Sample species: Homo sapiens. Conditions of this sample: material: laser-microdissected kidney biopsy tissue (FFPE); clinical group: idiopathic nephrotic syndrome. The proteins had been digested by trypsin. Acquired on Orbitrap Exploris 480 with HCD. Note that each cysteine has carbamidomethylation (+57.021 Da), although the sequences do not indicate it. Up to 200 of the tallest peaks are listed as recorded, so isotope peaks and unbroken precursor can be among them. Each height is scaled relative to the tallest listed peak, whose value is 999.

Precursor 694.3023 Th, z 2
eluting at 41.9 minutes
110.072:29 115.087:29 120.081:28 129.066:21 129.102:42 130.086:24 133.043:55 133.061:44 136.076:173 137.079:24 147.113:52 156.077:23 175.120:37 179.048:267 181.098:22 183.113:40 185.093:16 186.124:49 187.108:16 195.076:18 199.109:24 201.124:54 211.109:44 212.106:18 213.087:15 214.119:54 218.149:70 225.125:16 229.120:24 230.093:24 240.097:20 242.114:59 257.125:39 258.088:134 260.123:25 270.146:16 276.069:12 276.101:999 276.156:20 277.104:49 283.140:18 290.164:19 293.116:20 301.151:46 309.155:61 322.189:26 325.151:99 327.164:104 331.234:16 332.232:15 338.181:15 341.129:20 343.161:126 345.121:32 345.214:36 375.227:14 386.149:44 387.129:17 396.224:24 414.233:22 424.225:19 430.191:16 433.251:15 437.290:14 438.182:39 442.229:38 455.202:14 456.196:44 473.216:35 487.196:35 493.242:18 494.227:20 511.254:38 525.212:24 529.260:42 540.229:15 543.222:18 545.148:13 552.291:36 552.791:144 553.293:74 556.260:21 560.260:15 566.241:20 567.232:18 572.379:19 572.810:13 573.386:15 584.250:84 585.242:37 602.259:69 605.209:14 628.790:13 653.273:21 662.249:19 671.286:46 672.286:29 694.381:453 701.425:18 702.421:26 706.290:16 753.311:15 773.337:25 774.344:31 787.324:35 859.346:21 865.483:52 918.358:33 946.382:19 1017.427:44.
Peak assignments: 179.048: y1 +C; 276.101: y2 +P; 602.259: y5 +PTQ; 859.346: y7 +PC; 946.382: y8 +S; 229.120: b2 +EV; 343.161: b3 +N; 442.229: b4 +V; 529.260: b5 +S; 386.149: y3-H2O; 387.129: y3-NH3; 487.196: y4-H2O; 584.250: y5-H2O; 211.109: b2-H2O; 325.151: b3-H2O; 511.254: b5-H2O; 201.124: a2; 414.233: a4; 181.098: PT-H2O internal; 185.093: SP internal; 186.124: VN-CO internal; 187.108: VS internal; 199.109: PT internal; 214.119: VN internal; 283.140: NVS-H2O internal; 301.151: NVS internal; 309.155: PTQ-H2O internal; 327.164: PTQ internal; 345.121: SPC internal; 133.043: immonium C(cam); 277.104: y2 isotope
Best match: EVNVSPCPTQPC
How sure: confident, 99%
PTMs: only the fixed ones | Theoretical neutral mass: 1386.5908 Da | Backbone bonds with an ion: 7 of 11 | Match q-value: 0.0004 | Protein: NPC intracellular cholesterol transporter 2 (NPC2, P61916) | Organism: Homo sapiens | Measured neutral mass: 1386.590 Da | Peptide ends: one end was not made by the enzyme